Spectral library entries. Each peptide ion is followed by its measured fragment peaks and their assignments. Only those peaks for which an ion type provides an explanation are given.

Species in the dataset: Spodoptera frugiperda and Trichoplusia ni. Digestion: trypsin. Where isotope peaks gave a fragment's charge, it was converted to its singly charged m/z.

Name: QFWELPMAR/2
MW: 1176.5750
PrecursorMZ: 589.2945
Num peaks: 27
120.081 4 imm. F
159.092 32 imm. W
175.119 8 y1
229.128 2 y2-NH3
246.156 4 y2
248.140 23 a2
258.124 19 b2-H2O
259.108 2 b2-NH3
276.135 8 b2
288.135 2 internal WE-CO
316.130 12 internal WE
334.156 2 internal FW
377.198 3 y3
444.203 3 b3-H2O
445.188 18 b3-NH3
457.224 9 y4-NH3
462.213 3 b3
463.202 2 internal FWE
474.250 74 y4
570.308 2 y5-NH3
573.247 6 b4-H2O
587.334 44 y5
698.365 6 y6-H2O
716.377 51 y6
885.429 6 y7-NH3
902.456 100 y7
1049.528 9 y8
Confidence: 0.99

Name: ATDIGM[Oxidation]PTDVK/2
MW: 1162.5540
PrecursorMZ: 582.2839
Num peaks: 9
246.182 28 y2
270.110 84 b3-H2O
288.121 37 b3
559.308 45 y5
699.370 30 y7-CH4SO
763.363 100 y7
876.463 30 y8
927.477 34 y9-CH4SO
991.481 30 y9
Confidence: 0.99

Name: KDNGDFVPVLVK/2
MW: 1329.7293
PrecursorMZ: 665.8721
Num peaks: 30
120.081 17 imm. F
129.102 31 y1-H2O
130.086 12 y1-NH3
147.113 28 y1
169.134 4 internal VP-CO
197.128 6 internal VP
226.119 5 b2-H2O
244.128 6 b2
246.181 26 y2
310.212 12 internal PVL
359.267 13 y3
486.747 4 b9++
530.217 10 b5
555.386 50 y5
654.456 5 y6
677.290 6 b6
748.368 12 a7
758.342 4 b7-H2O
759.337 9 b7-NH3
776.358 74 b7
801.528 10 y7
873.414 29 b8
955.455 4 b9-NH3
972.479 47 b9
1085.569 43 b10
1087.616 12 y10
1167.606 4 b11-NH3
1184.629 10 b11
1202.634 31 y11
1330.736 100 p
Confidence: 0.99